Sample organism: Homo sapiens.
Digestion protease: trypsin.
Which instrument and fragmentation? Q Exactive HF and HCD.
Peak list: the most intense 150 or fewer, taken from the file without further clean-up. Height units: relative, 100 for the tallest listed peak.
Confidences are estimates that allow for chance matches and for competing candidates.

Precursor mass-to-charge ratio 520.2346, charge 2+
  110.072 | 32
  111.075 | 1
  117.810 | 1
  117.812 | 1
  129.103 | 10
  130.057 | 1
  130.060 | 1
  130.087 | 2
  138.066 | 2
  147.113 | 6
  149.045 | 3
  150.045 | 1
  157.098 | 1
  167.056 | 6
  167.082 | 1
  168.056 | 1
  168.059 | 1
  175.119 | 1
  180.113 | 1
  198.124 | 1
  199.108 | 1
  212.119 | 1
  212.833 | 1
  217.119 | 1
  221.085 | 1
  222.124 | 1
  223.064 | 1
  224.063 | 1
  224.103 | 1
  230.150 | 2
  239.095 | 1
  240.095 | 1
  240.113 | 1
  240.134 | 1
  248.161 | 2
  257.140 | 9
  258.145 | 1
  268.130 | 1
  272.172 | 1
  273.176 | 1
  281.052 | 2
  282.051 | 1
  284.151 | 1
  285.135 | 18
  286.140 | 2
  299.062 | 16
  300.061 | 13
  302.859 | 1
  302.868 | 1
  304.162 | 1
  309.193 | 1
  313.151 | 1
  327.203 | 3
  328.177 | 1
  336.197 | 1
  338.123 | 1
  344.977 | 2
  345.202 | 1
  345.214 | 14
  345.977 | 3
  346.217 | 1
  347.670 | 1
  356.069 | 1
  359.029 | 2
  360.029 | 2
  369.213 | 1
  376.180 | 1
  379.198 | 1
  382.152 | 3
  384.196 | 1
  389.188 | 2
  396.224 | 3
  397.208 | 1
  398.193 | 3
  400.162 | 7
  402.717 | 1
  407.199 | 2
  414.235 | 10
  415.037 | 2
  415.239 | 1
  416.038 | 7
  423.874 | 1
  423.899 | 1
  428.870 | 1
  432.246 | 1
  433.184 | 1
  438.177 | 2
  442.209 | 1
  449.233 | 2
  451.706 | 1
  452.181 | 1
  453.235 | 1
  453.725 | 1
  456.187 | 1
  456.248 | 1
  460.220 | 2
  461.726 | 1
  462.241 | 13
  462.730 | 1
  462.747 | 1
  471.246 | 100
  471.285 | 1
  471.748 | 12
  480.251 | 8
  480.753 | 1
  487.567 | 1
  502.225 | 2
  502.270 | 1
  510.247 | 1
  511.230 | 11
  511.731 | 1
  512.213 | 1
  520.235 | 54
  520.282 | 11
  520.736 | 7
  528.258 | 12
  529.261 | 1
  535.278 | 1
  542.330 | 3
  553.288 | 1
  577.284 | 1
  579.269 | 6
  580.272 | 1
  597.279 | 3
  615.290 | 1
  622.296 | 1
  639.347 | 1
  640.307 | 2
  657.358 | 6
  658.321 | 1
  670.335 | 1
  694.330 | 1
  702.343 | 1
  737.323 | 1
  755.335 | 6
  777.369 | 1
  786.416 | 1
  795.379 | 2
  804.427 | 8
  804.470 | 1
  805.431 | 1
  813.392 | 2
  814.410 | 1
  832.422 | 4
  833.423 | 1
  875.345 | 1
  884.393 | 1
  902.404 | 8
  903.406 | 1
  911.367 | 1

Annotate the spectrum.
147.113 [y1 +K] | 248.161 [y2 +T] | 345.214 [y3 +P] | 512.213 [y4 +S(+79.97)] | 640.307 [y5 +K] | 755.335 [y6 +D] | 902.404 [y7 +F] | 451.706 [y7++] | 285.135 [b2 +HF] | 400.162 [b3 +D] | 528.258 [b4 +K] | 129.103 [y1-H2O] | 130.087 [y1-NH3] | 230.150 [y2-H2O] | 327.203 [y3-H2O] | 414.235 [y4-H3PO4] | 542.330 [y5-H3PO4] | 622.296 [y5-H2O] | 657.358 [y6-H3PO4] | 737.323 [y6-H2O] | 804.427 [y7-H3PO4] | 884.393 [y7-H2O] | 402.717 [y7-H3PO4++] | 382.152 [b3-H2O] | 510.247 [b4-H2O] | 597.279 [b5-H3PO4] | 694.330 [b6-H3PO4] | 347.670 [b6-H3PO4++] | 795.379 [b7-H3PO4] | 875.345 [b7-H2O] | 398.193 [b7-H3PO4++] | 438.177 [b7-H2O++] | 257.140 [a2] | 471.246 [p-H3PO4++] | 511.230 [p-H2O++] | 520.235 [p++] | 199.108 [int PT] | 110.072 [Imm-H] | 111.075 [Imm-H M+1] | 258.145 [a2 M+1] | 286.140 [b2 M+1] | 346.217 [y3 M+1] | 415.239 [y4-H3PO4 M+1] | 471.748 [p-H3PO4++ M+1] | 511.731 [p-H2O++ M+1] | 520.736 [p++ M+1] | 529.261 [b4 M+1] | 805.431 [y7-H3PO4 M+1] | 903.406 [y7 M+1]

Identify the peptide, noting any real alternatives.
HFDKS(+79.97)PTK
Certainty: 0.99
Alternative assignments: nothing close